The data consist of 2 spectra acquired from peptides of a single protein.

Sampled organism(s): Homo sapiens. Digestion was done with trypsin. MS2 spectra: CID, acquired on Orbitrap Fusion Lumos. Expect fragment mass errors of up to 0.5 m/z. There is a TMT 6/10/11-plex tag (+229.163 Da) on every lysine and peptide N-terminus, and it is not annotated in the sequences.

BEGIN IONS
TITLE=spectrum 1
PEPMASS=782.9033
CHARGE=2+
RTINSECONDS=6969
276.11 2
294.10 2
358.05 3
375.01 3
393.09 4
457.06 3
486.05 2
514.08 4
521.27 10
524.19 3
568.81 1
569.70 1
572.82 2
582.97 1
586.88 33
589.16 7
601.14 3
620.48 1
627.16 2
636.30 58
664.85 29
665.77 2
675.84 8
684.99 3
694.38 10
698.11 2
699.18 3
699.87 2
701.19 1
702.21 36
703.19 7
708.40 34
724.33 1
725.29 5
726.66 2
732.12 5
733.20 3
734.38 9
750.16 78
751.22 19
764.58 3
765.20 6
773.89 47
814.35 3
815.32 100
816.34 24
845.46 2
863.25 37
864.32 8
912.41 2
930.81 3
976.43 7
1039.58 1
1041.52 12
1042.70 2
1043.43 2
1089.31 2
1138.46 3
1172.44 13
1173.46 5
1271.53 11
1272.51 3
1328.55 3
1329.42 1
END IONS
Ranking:
#1 DMIILPEMVGSM, 0.99
Labelled peaks:
- 393.09: y(4)
- 524.19: y(5) +M
- 750.16: y(7) +PE
- 863.25: y(8) +L
- 976.43: y(9) +I
- 589.16: b(3) +DMI
- 702.21: b(4) +I
- 815.32: b(5) +L
- 912.41: b(6) +P
- 1041.52: b(7) +E
- 1172.44: b(8) +M
- 1271.53: b(9) +V
- 1328.55: b(10) +G
- 375.01: y(4)-18
- 732.12: y(7)-18
- 773.89: precursor-18^2
- 703.19: b(4) iso1
- 733.20: y(7)-18 iso1
- 751.22: y(7) iso1
- 816.34: b(5) iso1
- 864.32: y(8) iso1
- 1042.70: b(7) iso1
- 1173.46: b(8) iso1
- 1272.51: b(9) iso1
- 1329.42: b(10) iso1

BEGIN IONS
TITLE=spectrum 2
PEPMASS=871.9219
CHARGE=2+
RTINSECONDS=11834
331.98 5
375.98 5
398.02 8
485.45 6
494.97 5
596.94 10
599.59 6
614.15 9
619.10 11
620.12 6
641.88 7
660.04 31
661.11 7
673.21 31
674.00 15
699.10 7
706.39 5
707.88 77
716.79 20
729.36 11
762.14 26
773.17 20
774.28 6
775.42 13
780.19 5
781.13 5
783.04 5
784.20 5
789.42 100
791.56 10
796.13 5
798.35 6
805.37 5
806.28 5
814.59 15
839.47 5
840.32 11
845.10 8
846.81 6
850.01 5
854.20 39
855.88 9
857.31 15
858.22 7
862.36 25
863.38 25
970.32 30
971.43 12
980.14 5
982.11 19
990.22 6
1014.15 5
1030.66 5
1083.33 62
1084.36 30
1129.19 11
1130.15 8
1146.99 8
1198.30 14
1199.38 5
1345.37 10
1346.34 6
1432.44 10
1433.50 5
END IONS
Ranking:
#1 GVDLDQLLDM(ox)SYE, 0.99
Labelled peaks:
- 398.02: y(3) +SYE
- 660.04: y(5) +DM(ox)
- 773.17: y(6) +L
- 1014.15: y(8) +QL
- 1129.19: y(9) +D
- 614.15: b(4)
- 729.36: b(5) +D
- 857.31: b(6) +Q
- 970.32: b(7) +L
- 1083.33: b(8) +L
- 1198.30: b(9) +D
- 1345.37: b(10) +M(ox)
- 1432.44: b(11) +S
- 641.88: y(5)-18
- 840.32: b(6)-17
- 661.11: y(5) iso1
- 774.28: y(6) iso1
- 858.22: b(6) iso1
- 971.43: b(7) iso1
- 1084.36: b(8) iso1
- 1130.15: y(9) iso1
- 1199.38: b(9) iso1
- 1346.34: b(10) iso1
- 1433.50: b(11) iso1

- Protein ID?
  Small ribosomal subunit protein uS19 (RPS15, P62841).

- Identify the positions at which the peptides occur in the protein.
  GVDLDQLLDMSYE (19-31), DMIILPEMVGSM (82-93).

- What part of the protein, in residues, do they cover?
  25 of 145 residues, which is 17%.